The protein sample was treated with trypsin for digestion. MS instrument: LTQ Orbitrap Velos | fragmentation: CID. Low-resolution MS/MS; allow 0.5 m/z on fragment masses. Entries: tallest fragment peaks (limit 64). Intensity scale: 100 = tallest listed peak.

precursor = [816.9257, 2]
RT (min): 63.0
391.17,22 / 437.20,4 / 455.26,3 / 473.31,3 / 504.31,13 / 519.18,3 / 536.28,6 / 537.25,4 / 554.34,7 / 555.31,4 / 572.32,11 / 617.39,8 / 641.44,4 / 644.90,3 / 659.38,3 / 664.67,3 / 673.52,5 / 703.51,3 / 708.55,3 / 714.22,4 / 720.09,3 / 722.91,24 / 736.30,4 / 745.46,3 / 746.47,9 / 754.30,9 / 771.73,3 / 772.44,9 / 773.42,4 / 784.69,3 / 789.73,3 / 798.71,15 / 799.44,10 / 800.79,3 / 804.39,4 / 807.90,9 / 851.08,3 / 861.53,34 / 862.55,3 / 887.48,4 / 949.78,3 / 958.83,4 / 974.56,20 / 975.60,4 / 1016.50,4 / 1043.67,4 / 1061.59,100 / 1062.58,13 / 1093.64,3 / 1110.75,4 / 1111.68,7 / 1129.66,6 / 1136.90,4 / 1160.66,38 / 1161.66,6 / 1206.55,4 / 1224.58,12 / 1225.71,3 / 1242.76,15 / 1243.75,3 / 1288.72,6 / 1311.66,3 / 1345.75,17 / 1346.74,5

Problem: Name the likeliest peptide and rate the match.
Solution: STVGQVSLDELLSER, confident, 99%

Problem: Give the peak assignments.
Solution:
391.17  y3
455.26  b5-H2O
473.31  b5
504.31  y4
554.34  b6-H2O
572.32  b6
617.39  y5
641.44  b7-H2O
644.90  y11²⁺
659.38  b7
673.52  y12²⁺
722.91  y13²⁺
746.47  y6
754.30  b8-H2O
772.44  b8
807.90  prec-H2O²⁺
861.53  y7
862.55  y7 iso1
887.48  b9
974.56  y8
975.60  y8 iso1
1016.50  b10
1043.67  y9-H2O
1061.59  y9
1062.58  y9 iso1
1111.68  b11-H2O
1129.66  b11
1160.66  y10
1161.66  y10 iso1
1224.58  b12-H2O
1242.76  b12
1243.75  b12 iso1
1288.72  y11
1311.66  b13-H2O
1345.75  y12
1346.74  y12 iso1

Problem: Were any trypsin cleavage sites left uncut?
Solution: There are none.

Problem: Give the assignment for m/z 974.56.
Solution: Identity of m/z 974.56: y8 - the last 8 residues (LDELLSER), charge 1+.